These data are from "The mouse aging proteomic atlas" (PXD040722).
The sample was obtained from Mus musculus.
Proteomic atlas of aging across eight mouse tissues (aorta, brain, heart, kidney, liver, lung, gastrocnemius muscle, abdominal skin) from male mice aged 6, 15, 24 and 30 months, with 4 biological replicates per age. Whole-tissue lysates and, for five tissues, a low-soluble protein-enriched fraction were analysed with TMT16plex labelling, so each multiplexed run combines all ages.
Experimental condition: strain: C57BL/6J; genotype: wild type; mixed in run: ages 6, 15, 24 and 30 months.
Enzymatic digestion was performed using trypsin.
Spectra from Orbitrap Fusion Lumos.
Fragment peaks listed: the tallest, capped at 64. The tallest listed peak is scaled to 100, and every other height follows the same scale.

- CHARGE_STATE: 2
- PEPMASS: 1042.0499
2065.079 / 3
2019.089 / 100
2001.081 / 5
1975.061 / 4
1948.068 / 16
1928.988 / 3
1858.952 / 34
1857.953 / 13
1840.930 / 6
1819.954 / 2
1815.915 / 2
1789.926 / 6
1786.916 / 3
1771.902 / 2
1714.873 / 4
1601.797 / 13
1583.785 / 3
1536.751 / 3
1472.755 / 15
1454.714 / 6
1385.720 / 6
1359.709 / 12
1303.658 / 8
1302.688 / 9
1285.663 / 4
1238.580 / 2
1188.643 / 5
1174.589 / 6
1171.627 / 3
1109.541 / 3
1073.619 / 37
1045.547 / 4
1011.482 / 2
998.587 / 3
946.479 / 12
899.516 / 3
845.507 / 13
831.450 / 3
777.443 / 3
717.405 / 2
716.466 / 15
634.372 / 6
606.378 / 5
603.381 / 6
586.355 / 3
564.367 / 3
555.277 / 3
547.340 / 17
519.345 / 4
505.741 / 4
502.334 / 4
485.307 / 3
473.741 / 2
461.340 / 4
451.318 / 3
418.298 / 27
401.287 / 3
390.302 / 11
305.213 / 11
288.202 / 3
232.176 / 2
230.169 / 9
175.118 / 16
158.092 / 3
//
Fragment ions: 175.12 (y1 +R); 288.20 (y2 +L); 401.29 (y3 +L); 502.33 (y4 +T); 603.38 (y5 +T); 716.47 (y6 +L); 845.51 (y7 +E); 1073.62 (y9 +VE); 1188.64 (y10 +D); 1302.69 (y11 +N); 1536.75 (y13 +SM[Oxidation]); 418.30 (b1 +[TMTpro]-L); 547.34 (b2 +E); 634.37 (b3 +S); 1109.54 (b7); 1238.58 (b8 +E); 158.09 (y1-NH3); 485.31 (y4-NH3); 586.36 (y5-NH3); 1171.63 (y10-NH3); 1285.66 (y11-NH3); 1385.72 (y12-CH4SO); 1472.76 (y13-CH4SO); 1601.80 (y14-CH4SO); 717.41 (b4-CH4SO); 831.45 (b5-CH4SO); 946.48 (b6-CH4SO); 1045.55 (b7-CH4SO); 1174.59 (b8-CH4SO); 390.30 (a1); 519.35 (a2); 606.38 (a3); 305.21 (intact tag)
Likeliest peptide: [TMTpro]-LESM[Oxidation]NDVEELTTLLR (prob. 99%)
Chemical formula: C82[13C]7H152N20[15N]2O32S
Theoretical neutral mass: 2082.0839 Da
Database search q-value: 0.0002
Protein's organism: Mus musculus
Order not fixed by the main ion series: none